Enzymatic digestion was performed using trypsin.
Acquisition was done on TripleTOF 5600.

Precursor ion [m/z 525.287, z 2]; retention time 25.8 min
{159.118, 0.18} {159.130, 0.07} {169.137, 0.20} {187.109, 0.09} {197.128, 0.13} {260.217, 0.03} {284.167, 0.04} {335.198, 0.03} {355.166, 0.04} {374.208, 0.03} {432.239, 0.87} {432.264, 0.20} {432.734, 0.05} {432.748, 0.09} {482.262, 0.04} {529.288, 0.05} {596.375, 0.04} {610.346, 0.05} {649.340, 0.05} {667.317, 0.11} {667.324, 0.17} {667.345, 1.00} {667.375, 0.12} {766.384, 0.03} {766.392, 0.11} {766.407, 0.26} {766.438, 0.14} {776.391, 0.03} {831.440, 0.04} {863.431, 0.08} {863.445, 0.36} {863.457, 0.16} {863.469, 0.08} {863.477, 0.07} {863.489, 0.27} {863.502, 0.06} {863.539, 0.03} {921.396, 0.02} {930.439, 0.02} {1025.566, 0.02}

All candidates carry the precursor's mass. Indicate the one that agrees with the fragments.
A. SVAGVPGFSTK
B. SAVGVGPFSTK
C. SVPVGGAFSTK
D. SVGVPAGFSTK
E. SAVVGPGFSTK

Final answer: C, SVPVGGAFSTK.

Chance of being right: 99%
Peak annotations:
159.118  a2
169.137  VP-CO internal
187.109  b2
197.128  VP internal
284.167  b3
335.198  y3
432.239  y9^2+
432.734  y9^2+ isotope
432.748  y9^2+ isotope
482.262  y4
529.288  PVGGAF internal
610.346  y6
649.340  y7-H2O
667.345  y7
766.407  y8
863.457  y9